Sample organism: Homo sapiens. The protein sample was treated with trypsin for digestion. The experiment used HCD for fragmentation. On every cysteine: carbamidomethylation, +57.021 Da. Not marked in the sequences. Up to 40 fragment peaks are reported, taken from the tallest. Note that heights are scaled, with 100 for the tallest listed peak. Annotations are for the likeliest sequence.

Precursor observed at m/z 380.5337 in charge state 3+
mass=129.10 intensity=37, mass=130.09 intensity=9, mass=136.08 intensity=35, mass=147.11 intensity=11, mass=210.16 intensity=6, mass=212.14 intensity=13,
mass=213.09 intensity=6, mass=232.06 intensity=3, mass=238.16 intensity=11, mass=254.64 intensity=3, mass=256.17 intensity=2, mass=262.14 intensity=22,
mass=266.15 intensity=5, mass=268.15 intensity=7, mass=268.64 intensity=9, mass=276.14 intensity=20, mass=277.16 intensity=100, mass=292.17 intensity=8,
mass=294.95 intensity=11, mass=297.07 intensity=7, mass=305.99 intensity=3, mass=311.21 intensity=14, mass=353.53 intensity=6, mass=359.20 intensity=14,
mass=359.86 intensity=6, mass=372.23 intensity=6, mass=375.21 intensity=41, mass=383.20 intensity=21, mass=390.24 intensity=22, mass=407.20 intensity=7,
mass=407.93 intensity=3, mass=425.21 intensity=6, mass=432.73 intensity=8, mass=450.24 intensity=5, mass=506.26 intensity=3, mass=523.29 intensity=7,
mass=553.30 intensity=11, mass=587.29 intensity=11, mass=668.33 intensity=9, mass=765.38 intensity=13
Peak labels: 147.11 y1 +K | 262.14 y2 +D | 390.24 y3 +K | 553.30 y4 +Y | 277.16 y4++ | 668.33 y5 +D | 765.38 y6 +P | 383.20 y6++ | 432.73 y7++ +V | 276.14 b2 +M[Oxidation]K | 375.21 b3 +V | 587.29 b5 +PD | 129.10 y1-H2O | 130.09 y1-NH3 | 372.23 y3-H2O | 268.15 y4-H2O++ | 268.64 y4-NH3++ | 212.14 b2-CH4SO | 311.21 b3-CH4SO | 523.29 b5-CH4SO | 359.20 p-CH4SO+++ | 213.09 internal PD | 292.17 internal YK | 407.20 internal DYK | 136.08 imm Y
Hits:
- M[Oxidation]KVPDYKDK: 99%
Molecular formula: C50H82N12O16S; Calculated mass: 1138.5692 Da; Precursor mass error: +8.8 ppm; Source protein: StAR-related lipid transfer protein 13 (STARD13, Q9Y3M8); Protein positions: 650-658